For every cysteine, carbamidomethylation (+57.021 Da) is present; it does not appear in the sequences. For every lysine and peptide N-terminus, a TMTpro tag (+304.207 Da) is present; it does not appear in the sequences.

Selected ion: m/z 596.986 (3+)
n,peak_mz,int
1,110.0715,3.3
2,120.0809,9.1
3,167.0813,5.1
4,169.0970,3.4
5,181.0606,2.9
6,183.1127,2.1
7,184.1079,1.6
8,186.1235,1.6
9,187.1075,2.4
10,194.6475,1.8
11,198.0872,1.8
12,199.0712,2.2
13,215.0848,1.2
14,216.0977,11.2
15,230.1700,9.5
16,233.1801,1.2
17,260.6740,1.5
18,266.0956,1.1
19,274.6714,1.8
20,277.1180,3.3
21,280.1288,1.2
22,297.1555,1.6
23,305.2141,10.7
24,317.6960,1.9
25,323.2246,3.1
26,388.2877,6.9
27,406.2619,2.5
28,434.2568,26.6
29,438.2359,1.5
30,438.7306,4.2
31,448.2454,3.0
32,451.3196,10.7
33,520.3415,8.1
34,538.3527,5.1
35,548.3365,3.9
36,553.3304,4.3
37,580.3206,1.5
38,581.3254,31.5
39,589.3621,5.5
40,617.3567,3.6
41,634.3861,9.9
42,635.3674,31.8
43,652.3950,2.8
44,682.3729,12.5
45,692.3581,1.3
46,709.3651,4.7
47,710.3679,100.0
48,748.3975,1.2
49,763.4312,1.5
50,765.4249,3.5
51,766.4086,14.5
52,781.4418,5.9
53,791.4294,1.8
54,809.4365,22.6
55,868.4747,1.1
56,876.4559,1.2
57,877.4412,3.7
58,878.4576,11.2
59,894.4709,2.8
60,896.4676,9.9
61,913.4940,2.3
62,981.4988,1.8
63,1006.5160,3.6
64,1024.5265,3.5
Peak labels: -
Proposed peptide: no confident match

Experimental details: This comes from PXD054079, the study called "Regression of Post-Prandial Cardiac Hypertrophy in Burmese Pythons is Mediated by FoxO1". The sample originates from Python bivittatus. Conditions of this sample: material: heart ventricle tissue; mixed: pooled feeding timepoints (TMT multiplex). Protease for the digest: trypsin. Acquired on Q Exactive HF-X. Processing: isotope clusters collapsed and converted to charge 1; other peaks left as measured.